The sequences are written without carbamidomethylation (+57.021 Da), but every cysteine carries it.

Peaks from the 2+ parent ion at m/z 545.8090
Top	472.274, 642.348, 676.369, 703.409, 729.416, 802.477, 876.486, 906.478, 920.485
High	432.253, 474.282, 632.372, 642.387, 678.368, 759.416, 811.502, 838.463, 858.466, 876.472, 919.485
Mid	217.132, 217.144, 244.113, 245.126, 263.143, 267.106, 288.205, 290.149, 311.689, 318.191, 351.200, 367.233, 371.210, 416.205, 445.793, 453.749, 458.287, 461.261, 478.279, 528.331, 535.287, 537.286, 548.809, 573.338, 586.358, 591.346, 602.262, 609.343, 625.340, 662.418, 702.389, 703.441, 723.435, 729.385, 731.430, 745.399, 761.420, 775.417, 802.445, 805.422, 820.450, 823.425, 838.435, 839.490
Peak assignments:
| m/z | ion |
|---|---|
| 472.274 | y4 |
| 642.387 | y6 |
| 729.416 | y7 |
| 876.486 | y8 |
| 858.466 | y8-H2O |
Ranked matches:
  TLFSGIPLDK | fairly confident, 90%
Molecular formula: C51H83N11O15 | Theoretical neutral mass: 1089.6070 Da | Precursor error: -3.3 ppm | Bonds covered: 4 of 9 | Species: Caulobacter vibrioides | Observed mass: 1089.603 Da | Order not fixed by the main ion series: T1-L2, G5-I6, P7-K10
Likely also present: GQFGDIWLR, charge 2, m/z 546.28; its peaks: y2 288.205, y3 474.282, y5 702.389, y6 759.416, y7 906.478

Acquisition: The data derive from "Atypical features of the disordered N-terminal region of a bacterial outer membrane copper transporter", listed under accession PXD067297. The sample originates from Caulobacter vibrioides NA1000. Recorded for this sample: strain: NA1000; medium: PYE. Proteins were digested with trypsin. Instrument for these spectra: timsTOF Pro.